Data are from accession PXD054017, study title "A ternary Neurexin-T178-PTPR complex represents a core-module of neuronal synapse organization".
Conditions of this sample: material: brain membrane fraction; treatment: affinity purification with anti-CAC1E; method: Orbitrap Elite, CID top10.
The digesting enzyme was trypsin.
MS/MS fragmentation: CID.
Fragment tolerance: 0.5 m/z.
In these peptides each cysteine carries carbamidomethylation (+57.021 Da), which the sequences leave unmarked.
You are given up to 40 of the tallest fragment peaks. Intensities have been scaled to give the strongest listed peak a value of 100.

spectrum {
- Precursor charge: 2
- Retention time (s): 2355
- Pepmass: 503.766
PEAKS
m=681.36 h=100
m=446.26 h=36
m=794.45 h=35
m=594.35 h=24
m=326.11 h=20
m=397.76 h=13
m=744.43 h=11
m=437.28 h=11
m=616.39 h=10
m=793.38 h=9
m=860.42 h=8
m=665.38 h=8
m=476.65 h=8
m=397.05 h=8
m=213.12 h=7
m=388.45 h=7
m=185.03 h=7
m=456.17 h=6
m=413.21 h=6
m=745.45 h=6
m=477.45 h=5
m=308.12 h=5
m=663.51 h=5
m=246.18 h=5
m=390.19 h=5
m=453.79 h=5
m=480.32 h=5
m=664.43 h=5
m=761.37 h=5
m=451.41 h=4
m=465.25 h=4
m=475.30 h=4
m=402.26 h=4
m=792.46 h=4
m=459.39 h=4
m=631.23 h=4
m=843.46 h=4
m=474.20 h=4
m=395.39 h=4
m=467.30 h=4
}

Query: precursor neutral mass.
That works out to 1005.517 Da: (m/z − 1.00728) × 2.

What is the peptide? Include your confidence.
DPLSNYAVK, 99%

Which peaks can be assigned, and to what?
[(185.03, "a2"), (213.12, "b2"), (246.18, "y2"), (308.12, "b3-H2O"), (326.11, "b3"), (397.76, "y7++"), (413.21, "b4"), (437.28, "y8-H2O++"), (446.26, "y8++"), (480.32, "y4"), (594.35, "y5"), (681.36, "y6"), (744.43, "b7-NH3"), (745.45, "b7-NH3 13C"), (761.37, "b7"), (794.45, "y7"), (843.46, "b8-NH3"), (860.42, "b8")]

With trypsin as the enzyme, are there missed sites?
No missed cleavages.

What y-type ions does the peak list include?
y2, y4, y5, y6, y7 and y8.

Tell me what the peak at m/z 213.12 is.
It is b2 at m/z 213.12: the first 2 residues (DP), charge 1+.